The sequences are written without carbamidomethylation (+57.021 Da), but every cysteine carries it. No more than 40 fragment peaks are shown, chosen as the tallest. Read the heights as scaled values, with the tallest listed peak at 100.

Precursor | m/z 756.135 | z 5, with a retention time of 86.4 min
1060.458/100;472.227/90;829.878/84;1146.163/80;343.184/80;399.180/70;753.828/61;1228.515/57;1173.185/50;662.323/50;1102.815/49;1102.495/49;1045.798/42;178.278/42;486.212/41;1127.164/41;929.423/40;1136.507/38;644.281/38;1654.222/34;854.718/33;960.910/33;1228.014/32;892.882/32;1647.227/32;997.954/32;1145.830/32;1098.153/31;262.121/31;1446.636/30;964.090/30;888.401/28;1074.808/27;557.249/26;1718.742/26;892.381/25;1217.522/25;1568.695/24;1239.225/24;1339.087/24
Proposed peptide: M(ox)PHSASFPDVDTTSNYHAQDYGSALSLQDHESPR
Conf.: 0.90
Formula: C160H234N46O59S
Calculated mass: 3775.6445 Da
Explained intensity: 77%
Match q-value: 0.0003
Protein: Sorbin and SH3 domain-containing protein 2 (Sorbs2, Q3UTJ2)
Taxon: Mus musculus
Neutral mass: 3775.639 Da
Order not shown by the fragments: M1-P2, F7-P8, D9-V10, T12-S14, N15-Y16, A18-Q19, D20-G22, S23-H30, S32-R34
Interpreted peaks: 1060.458 [c19(2+)], 472.227 [z4], 829.878 [z15(2+)], 1146.163 [c31(3+) iso1], 343.184 [z3], 399.180 [c3], 753.828 [c14(2+)], 1228.515 [c22(2+) iso1], 662.323 [z12(2+)], 1102.815 [c30(3+)], 1102.495 [c10], 486.212 [c4], 1127.164 [z31(3+)], 929.423 [z17(2+)], 1136.507 [z20(2+)], 644.281 [c6], 960.910 [c17(2+)], 1228.014 [c22(2+)], 892.882 [c16(2+) iso1], 997.954 [z18(2+)], 1145.830 [c31(3+)], 1098.153 [z30(3+)], 262.121 [c2], 964.090 [z26(3+)], 888.401 [c8], 557.249 [c5], 892.381 [c16(2+)], 1217.522 [c11]

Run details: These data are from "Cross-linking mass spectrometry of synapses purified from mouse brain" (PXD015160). Species: Mus musculus. Experimental condition: material: hippocampal synaptosomes; treatment: DSSO cross-linking. Cleavage enzyme: trypsin. Tandem mass spectra were obtained on LTQ Orbitrap by means of ETD fragmentation.